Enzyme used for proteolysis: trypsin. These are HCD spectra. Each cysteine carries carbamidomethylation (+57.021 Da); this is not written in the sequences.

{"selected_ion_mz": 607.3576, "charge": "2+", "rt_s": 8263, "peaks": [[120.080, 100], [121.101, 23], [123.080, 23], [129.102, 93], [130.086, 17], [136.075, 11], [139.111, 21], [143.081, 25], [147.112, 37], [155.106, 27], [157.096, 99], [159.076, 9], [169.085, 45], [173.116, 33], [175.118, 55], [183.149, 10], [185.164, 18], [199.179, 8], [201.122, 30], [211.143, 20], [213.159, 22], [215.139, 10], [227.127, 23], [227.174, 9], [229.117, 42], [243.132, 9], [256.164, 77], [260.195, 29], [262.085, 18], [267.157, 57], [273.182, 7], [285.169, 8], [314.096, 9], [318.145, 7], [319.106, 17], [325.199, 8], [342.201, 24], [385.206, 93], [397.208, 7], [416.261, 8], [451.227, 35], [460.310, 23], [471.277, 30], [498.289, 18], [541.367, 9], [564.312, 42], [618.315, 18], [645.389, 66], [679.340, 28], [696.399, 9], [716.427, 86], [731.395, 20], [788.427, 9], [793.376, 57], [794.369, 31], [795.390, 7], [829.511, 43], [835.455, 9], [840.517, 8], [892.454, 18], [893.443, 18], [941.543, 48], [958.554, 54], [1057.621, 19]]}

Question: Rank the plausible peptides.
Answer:
* (+43.01)-LVELAGQSLLK | confident

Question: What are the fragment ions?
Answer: 157.096: b1 | 385.206: b3 | 129.102: a1 | 716.427: y7 | 256.164: b2 | 645.389: y6 | 958.554: y9 | 829.511: y8 | 229.117: internal-VE | 147.112: y1 | 201.122: internal-SL | 260.195: y2 | 342.201: internal-VEL | 460.310: y4 | 1057.621: y10 | 498.289: b4 | 130.086: y1-NH3 | 215.139: internal-EL-CO | 227.174: internal-LL | 243.132: internal-EL | 199.179: internal-LL-CO

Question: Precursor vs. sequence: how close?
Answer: The m/z should be 607.3612 in theory, so the error is -5.9 ppm.